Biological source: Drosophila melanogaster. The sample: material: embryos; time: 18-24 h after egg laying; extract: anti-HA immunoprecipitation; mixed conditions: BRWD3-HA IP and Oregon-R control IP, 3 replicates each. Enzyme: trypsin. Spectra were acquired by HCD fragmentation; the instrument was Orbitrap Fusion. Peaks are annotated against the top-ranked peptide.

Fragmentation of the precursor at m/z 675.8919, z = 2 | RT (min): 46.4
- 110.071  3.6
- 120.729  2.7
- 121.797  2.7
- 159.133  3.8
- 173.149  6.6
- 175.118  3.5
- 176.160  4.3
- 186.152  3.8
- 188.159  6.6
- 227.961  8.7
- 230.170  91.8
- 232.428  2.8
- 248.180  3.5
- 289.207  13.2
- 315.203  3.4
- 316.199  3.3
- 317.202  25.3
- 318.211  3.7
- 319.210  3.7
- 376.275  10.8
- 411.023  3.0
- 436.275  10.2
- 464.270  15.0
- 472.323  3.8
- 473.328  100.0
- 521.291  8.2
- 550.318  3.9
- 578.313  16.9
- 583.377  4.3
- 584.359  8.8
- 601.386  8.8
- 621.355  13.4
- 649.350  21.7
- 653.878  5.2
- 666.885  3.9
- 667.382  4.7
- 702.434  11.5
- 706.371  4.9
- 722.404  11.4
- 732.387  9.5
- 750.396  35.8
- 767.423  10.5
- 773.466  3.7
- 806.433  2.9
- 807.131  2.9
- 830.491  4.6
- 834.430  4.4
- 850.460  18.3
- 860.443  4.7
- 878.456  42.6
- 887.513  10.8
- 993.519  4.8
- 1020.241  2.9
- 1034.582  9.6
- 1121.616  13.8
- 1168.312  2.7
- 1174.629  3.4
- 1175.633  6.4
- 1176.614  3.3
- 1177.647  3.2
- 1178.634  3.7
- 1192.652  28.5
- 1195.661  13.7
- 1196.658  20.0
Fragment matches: 376.28 (y1); 473.33 (y2); 601.39 (y3); 702.43 (y4); 773.47 (y5); 830.49 (y6); 887.51 (y7); 1034.58 (y8); 317.20 (b1); 464.27 (b2); 521.29 (b3); 578.31 (b4); 649.35 (b5); 750.40 (b6); 878.46 (b7); 583.38 (y3-H2O); 584.36 (y3-NH3); 732.39 (b6-H2O); 860.44 (b7-H2O); 289.21 (a1); 436.28 (a2); 550.32 (a4); 621.36 (a5); 722.40 (a6); 850.46 (a7); 666.89 (p-H2O²⁺); 667.38 (p-NH3²⁺); 230.17 (intact tag)
Best hit: [+229.1629]-SFGGATQPK[+229.1629]
Est. probability: 0.99
Next best: none
Chemical formula: C55[13C]8H101N13[15N]2O17
Calculated monoisotopic mass: 1349.7709 Da
Mass error: -1.2 ppm
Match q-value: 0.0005
Species: Drosophila melanogaster
Measured neutral mass: 1349.769 Da
Specificity: one end was not made by the enzyme